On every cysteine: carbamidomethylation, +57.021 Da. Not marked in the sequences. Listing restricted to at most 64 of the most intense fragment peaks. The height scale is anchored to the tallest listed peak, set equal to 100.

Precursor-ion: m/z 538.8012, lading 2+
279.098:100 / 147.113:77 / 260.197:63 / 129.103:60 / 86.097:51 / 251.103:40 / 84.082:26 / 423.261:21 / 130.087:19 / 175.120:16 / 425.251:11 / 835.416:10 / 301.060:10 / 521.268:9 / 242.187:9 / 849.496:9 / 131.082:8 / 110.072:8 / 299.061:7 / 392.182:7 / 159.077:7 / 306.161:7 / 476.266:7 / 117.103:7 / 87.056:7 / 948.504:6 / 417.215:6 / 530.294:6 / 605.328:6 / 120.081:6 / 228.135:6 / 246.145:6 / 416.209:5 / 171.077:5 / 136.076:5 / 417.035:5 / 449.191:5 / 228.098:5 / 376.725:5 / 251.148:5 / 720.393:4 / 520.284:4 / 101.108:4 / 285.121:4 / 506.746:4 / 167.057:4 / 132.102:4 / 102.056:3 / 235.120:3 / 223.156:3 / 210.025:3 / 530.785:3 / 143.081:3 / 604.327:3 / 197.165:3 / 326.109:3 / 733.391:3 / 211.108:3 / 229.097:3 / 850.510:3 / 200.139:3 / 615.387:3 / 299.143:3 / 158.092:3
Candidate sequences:
1) KLDGSTGASLK (99%)
Modified residues: none; Formula: C45H81N13O17; Precursor error: +0.5 ppm; Explained intensity: 44%; Cleavages seen: 5 of 10; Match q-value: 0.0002; Measured neutral mass: 1075.588 Da
Peak identities:
279.098:100 <unknown> / 147.113:77 <y(1)> / 260.197:63 <y(2)> / 129.103:60 <y(1)-H2O> / 86.097:51 <immonium L/I> / 251.103:40 <unknown> / 84.082:26 <immonium K-NH3> / 423.261:21 <unknown> / 130.087:19 <y(1)-NH3> / 175.120:16 <unknown> / 425.251:11 <unknown> / 835.416:10 <y(9)> / 301.060:10 <unknown> / 521.268:9 <unknown> / 242.187:9 <b(2)> / 849.496:9 <unknown> / 131.082:8 <unknown> / 110.072:8 <unknown> / 299.061:7 <unknown> / 392.182:7 <unknown> / 159.077:7 <unknown> / 306.161:7 <unknown> / 476.266:7 <unknown> / 117.103:7 <unknown> / 87.056:7 <unknown> / 948.504:6 <y(10)> / 417.215:6 <unknown> / 530.294:6 <precursor-NH3++> / 605.328:6 <unknown> / 120.081:6 <unknown> / 228.135:6 <unknown> / 246.145:6 <unknown> / 416.209:5 <unknown> / 171.077:5 <unknown> / 136.076:5 <unknown> / 417.035:5 <unknown> / 449.191:5 <unknown> / 228.098:5 <unknown> / 376.725:5 <unknown> / 251.148:5 <unknown> / 720.393:4 <y(8)> / 520.284:4 <unknown> / 101.108:4 <a(1)> / 285.121:4 <unknown> / 506.746:4 <unknown> / 167.057:4 <unknown> / 132.102:4 <unknown> / 102.056:3 <unknown> / 235.120:3 <unknown> / 223.156:3 <unknown> / 210.025:3 <unknown> / 530.785:3 <unknown> / 143.081:3 <unknown> / 604.327:3 <unknown> / 197.165:3 <unknown> / 326.109:3 <unknown> / 733.391:3 <unknown> / 211.108:3 <unknown> / 229.097:3 <unknown> / 850.510:3 <unknown> / 200.139:3 <unknown> / 615.387:3 <unknown> / 299.143:3 <unknown> / 158.092:3 <unknown>

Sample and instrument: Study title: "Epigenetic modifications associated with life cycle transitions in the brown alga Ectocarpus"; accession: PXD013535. Sample source (organism): Ectocarpus siliculosus. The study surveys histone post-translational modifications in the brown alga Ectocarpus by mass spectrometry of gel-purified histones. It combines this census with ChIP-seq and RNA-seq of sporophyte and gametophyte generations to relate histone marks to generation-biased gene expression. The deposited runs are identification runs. Conditions of this sample: strain: Ec32; material: histones from isolated nuclei; extract: acid-extracted histones, SDS-PAGE gel band, protease digest. The peptides result from digestion with trypsin. How were the spectra acquired? On Q Exactive HF-X, using HCD.